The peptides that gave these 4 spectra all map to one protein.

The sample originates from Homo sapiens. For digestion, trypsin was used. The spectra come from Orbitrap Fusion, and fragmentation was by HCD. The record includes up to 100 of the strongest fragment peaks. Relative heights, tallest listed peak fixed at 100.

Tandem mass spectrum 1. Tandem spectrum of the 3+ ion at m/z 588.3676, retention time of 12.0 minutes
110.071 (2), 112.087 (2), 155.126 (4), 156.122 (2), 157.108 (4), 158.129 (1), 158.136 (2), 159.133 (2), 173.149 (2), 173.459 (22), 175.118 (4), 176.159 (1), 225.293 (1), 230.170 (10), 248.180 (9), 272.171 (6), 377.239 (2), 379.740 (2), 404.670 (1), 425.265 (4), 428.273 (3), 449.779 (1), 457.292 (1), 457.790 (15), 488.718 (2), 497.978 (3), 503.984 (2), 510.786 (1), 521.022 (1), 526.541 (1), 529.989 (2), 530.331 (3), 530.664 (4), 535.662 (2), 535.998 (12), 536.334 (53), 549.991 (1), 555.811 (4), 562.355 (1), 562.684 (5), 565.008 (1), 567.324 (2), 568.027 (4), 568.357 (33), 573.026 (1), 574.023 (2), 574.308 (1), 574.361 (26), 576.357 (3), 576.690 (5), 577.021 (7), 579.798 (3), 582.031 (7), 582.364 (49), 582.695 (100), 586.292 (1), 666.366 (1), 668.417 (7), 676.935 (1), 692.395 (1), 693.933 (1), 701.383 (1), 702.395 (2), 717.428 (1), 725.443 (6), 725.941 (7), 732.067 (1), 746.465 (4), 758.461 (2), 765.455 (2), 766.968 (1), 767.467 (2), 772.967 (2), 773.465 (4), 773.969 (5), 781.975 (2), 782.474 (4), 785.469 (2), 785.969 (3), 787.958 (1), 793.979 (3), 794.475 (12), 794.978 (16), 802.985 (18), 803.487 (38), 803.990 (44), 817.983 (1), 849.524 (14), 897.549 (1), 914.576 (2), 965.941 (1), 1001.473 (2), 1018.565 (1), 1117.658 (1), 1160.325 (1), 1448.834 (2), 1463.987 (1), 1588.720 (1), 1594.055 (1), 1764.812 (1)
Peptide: (tmt)-FK(tmt)DK(tmt)ERPR [95%]
Annotated peaks: 175.118 = y1, 272.171 = y2, 428.273 = y3, 914.576 = y5, 457.790 = y5²⁺, 693.933 = y7²⁺, 377.239 = b1, 849.524 = b3, 425.265 = b3²⁺, 668.417 = b5²⁺, 746.465 = b6²⁺, 157.108 = y1-H2O, 897.549 = y5-NH3, 582.364 = precursor-H2O³⁺, 582.695 = precursor-NH3³⁺, 112.087 = R-NH3 immonium, 230.170 = whole tag

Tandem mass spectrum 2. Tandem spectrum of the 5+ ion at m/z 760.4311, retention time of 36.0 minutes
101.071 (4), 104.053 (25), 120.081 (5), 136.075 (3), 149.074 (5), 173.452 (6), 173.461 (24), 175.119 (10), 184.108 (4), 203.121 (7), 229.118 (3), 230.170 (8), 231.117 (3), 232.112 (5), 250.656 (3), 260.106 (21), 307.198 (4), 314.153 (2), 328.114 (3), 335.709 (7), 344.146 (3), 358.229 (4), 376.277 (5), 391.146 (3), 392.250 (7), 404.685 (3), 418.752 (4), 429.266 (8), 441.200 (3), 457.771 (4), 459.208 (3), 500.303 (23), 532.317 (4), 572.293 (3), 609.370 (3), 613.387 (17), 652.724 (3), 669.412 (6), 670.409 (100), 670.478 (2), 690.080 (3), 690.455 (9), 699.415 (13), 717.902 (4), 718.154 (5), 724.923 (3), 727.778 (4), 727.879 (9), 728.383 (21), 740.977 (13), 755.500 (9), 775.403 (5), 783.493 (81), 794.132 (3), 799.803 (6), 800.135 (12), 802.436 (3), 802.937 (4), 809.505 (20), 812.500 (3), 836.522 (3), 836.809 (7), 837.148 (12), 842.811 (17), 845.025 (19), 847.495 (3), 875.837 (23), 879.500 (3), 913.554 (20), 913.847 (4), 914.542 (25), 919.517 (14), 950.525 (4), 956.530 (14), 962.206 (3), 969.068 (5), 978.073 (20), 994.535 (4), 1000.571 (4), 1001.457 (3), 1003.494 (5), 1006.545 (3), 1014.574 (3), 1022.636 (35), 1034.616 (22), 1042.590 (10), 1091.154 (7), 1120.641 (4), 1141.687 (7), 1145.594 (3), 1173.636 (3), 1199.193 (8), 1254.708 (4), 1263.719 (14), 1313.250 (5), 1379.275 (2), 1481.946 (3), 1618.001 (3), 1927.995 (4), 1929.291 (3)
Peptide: (tmt)-QAALGIMQMVEDTLIEHAHTK(tmt)PLLPSQLVR [99%]
Annotated peaks: 175.119 = y1, 699.415 = y6, 812.500 = y7, 1022.636 = y9, 690.455 = y10²⁺, 740.977 = y11²⁺, 1618.001 = y12, 809.505 = y12²⁺, 845.025 = y13²⁺, 913.554 = y14²⁺, 609.370 = y14³⁺, 978.073 = y15²⁺, 1034.616 = y16²⁺, 690.080 = y16³⁺, 1091.154 = y17²⁺, 727.778 = y17³⁺, 1141.687 = y18²⁺, 1199.193 = y19²⁺, 799.803 = y19³⁺, 1263.719 = y20²⁺, 842.811 = y20³⁺, 1313.250 = y21²⁺, 875.837 = y21³⁺, 919.517 = y22³⁺, 962.206 = y23³⁺, 358.229 = b1, 429.266 = b2, 500.303 = b3, 613.387 = b4, 670.409 = b5, 783.493 = b6, 914.542 = b7, 1042.590 = b8, 1173.636 = b9, 969.068 = y15-H2O²⁺, 755.500 = a6, 203.121 = int MV-CO, 229.118 = int VE, 231.117 = int MV, 232.112 = int MQ-CO, 260.106 = int MQ, 344.146 = int VED, 391.146 = int MQM, 459.208 = int EDTL, 101.071 = Q immonium, 104.053 = M immonium, 230.170 = whole tag, 800.135 = y19³⁺+i

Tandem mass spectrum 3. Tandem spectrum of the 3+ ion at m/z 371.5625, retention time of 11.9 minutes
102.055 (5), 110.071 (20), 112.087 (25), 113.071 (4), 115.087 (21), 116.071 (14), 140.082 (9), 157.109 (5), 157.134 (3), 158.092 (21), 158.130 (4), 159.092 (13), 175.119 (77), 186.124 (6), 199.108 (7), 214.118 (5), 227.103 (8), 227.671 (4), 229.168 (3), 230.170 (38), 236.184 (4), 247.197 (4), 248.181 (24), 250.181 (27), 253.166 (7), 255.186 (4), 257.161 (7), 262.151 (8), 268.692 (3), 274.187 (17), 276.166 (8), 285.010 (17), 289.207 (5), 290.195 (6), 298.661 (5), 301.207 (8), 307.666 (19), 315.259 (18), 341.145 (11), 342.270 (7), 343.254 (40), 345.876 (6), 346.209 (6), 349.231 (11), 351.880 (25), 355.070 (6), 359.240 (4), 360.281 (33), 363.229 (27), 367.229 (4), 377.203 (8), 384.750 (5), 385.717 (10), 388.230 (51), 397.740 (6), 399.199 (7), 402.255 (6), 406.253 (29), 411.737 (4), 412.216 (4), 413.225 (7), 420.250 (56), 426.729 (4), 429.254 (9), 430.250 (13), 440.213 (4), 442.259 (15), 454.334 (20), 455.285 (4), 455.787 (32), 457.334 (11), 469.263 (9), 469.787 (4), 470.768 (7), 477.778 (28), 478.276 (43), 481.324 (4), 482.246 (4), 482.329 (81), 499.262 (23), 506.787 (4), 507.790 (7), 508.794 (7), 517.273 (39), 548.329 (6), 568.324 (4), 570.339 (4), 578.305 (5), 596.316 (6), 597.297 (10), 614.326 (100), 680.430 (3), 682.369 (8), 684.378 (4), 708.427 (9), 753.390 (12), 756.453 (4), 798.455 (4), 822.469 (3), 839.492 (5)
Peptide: (tmt)-LRPENVR [99%]
Annotated peaks: 175.119 = y1, 274.187 = y2, 388.230 = y3, 517.273 = y4, 614.326 = y5, 307.666 = y5²⁺, 385.717 = y6²⁺, 343.254 = b1, 250.181 = b2²⁺, 363.229 = b4²⁺, 839.492 = b5, 420.250 = b5²⁺, 469.787 = b6²⁺, 157.109 = y1-H2O, 158.092 = y1-NH3, 257.161 = y2-NH3, 499.262 = y4-H2O, 596.316 = y5-H2O, 597.297 = y5-NH3, 298.661 = y5-H2O²⁺, 377.203 = y6-NH3²⁺, 482.329 = b2-NH3, 290.195 = b3-NH3²⁺, 708.427 = b4-NH3, 822.469 = b5-NH3, 411.737 = b5-NH3²⁺, 315.259 = a1, 186.124 = int NV-CO, 199.108 = int PE-CO, 214.118 = int NV, 227.103 = int PE, 341.145 = int PEN, 440.213 = int PENV, 102.055 = E immonium, 112.087 = R-NH3 immonium, 230.170 = whole tag

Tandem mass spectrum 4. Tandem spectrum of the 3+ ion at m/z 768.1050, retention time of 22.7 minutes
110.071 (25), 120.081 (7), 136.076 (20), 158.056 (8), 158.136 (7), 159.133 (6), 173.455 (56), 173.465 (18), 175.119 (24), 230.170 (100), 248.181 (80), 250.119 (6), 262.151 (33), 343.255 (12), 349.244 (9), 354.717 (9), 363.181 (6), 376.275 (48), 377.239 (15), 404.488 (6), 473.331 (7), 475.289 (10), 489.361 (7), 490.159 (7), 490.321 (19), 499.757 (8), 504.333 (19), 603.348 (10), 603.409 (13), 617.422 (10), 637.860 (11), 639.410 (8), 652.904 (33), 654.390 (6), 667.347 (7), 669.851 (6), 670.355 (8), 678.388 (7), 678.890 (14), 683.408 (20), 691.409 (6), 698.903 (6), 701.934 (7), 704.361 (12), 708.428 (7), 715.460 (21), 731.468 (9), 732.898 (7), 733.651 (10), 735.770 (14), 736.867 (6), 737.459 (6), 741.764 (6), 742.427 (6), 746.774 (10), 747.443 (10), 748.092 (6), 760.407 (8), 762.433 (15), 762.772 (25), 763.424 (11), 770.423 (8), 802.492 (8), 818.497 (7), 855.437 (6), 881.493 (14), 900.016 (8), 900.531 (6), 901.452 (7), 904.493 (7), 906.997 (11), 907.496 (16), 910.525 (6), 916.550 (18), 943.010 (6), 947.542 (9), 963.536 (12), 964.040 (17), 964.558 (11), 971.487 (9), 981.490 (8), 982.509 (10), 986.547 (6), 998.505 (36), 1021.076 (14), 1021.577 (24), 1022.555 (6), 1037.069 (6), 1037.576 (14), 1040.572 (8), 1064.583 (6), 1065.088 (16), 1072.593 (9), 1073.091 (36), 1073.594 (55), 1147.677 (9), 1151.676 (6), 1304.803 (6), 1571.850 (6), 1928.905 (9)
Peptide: (tmt)-FIIQSEK(tmt)PPHYLESR [99%]
Annotated peaks: 175.119 = y1, 262.151 = y2, 667.347 = y5, 901.452 = y7, 998.505 = y8, 499.757 = y8²⁺, 678.388 = y9²⁺, 1571.850 = y11, 906.997 = y13²⁺, 963.536 = y14²⁺, 377.239 = b1, 490.321 = b2, 603.409 = b3, 731.468 = b4, 818.497 = b5, 947.542 = b6, 1304.803 = b7, 652.904 = b7²⁺, 900.016 = b11²⁺, 1021.076 = b13²⁺, 1064.583 = b14²⁺, 981.490 = y8-NH3, 349.244 = a1, 762.433 = precursor-NH3³⁺, 110.071 = H immonium, 120.081 = F immonium, 136.076 = Y immonium, 230.170 = whole tag, 762.772 = precursor-NH3³⁺+i, 907.496 = y13²⁺+i, 964.040 = y14²⁺+i, 1021.577 = b13²⁺+i

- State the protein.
  Insulin-degrading enzyme (IDE, P14735).

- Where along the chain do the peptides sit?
  FKDKERPR (424-431), LRPENVR (471-477), QAALGIMQMVEDTLIEHAHTKPLLPSQLVR (736-765), FIIQSEKPPHYLESR (848-862).

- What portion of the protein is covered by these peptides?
  Coverage: 60 of 1019 residues, 6%.